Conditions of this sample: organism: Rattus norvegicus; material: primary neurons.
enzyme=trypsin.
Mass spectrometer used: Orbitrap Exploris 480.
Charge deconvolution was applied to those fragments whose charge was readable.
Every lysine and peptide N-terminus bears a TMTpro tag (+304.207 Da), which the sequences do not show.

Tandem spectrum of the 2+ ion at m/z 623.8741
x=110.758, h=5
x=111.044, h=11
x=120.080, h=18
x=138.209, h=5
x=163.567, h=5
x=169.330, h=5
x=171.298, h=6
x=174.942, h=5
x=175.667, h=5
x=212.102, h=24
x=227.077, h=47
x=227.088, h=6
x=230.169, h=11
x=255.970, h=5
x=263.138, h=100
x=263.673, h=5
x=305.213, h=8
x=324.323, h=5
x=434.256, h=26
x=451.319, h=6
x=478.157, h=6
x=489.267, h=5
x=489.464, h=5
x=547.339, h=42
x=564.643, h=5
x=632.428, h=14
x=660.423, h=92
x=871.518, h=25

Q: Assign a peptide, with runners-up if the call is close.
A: ELIPNIPF [95%]

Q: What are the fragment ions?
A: 120.080 imm F; 212.102 int PN; 263.138 y2; 305.213 whole tag; 434.256 b1; 547.339 b2; 632.428 a3; 660.423 b3; 871.518 b5

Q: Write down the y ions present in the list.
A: y2.

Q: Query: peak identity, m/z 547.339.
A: m/z 547.339, ion b2, the first 2 residues (EL), charge 1+.

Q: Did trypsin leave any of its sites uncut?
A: Count: 0.